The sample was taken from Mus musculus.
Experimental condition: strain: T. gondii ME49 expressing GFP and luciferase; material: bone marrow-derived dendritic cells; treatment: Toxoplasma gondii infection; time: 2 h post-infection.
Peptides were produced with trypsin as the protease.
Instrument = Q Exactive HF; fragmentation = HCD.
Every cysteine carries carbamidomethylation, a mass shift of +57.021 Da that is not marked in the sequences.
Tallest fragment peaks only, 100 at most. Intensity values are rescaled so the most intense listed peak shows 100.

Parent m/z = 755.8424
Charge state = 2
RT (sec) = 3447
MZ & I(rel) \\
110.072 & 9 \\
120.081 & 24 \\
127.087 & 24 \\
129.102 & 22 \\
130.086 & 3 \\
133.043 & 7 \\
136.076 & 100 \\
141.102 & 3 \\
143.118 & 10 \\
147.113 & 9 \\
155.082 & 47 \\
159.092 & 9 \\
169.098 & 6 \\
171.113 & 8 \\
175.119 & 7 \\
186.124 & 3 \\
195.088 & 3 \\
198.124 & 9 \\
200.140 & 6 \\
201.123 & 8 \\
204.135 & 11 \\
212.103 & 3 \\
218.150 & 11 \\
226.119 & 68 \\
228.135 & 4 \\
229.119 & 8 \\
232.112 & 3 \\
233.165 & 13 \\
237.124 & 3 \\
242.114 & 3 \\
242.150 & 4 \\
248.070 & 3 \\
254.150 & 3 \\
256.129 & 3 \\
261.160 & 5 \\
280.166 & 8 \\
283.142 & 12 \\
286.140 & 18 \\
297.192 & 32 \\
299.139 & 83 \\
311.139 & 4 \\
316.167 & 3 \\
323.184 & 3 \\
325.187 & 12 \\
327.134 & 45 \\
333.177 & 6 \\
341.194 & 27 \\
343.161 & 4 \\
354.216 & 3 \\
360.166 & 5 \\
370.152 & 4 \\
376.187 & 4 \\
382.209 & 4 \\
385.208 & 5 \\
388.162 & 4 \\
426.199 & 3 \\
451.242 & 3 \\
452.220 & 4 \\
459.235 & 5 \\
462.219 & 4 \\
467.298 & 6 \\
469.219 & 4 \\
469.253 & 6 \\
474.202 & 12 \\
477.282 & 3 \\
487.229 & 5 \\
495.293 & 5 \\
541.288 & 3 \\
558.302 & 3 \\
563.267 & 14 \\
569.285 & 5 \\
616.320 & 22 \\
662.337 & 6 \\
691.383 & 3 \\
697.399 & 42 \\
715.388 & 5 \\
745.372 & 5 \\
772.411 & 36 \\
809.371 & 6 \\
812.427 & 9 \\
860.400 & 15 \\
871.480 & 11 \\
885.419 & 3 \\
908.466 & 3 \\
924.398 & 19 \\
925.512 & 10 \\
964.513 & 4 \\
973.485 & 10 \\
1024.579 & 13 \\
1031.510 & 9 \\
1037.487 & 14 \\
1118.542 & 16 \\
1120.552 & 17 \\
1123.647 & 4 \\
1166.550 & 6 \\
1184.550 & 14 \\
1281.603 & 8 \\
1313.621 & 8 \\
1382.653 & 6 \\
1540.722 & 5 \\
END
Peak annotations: 147.113 = y1+ | 218.150 = y2+ | 333.177 = y3+ | 462.219 = y4+ | 563.267 = y5+ | 662.337 = y6+ | 809.371 = y7+ | 924.398 = y8+ | 1037.487 = y9+ | 1184.550 = y10+ | 327.134 = b2+ | 474.202 = b3+ | 129.102 = y1-H2O+ | 130.086 = y1-NH3+ | 200.140 = y2-H2O+ | 201.123 = y2-NH3+ | 745.372 = y7-CH4SO+ | 860.400 = y8-CH4SO+ | 973.485 = y9-CH4SO+ | 1120.552 = y10-CH4SO+ | 1166.550 = y10-H2O+ | 299.139 = a2+ | 376.187 = int. FLD | 120.081 = F immonium | 136.076 = Y immonium
Leading candidate: YYFLDM(+15.99)VTEDAK
P(correct): 0.99
Next best: none close
Formula: C69H99N13O23S
Mass error: +0.3 ppm
Share of listed intensity explained: 40%
Cleavages seen: 10 of 11
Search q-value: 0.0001
Measured neutral mass: 1509.670 Da
Likely also present: GPAVGIDLGTTYSCVGVFQHGK (3+, m/z 755.04): 155.082 = b2+ | 204.135 = y2+ | 226.119 = b3+ | 325.187 = b4+ | 341.194 = y3+ | 382.209 = b5+ | 469.253 = y4+ | 495.293 = b6+ | 616.320 = y5+ | 715.388 = y6+ | 772.411 = y7+ | 871.480 = y8+ | 1031.510 = y9+ | 1118.542 = y10+ | 1281.603 = y11+ | 1382.653 = y12+ | 1540.722 = y14+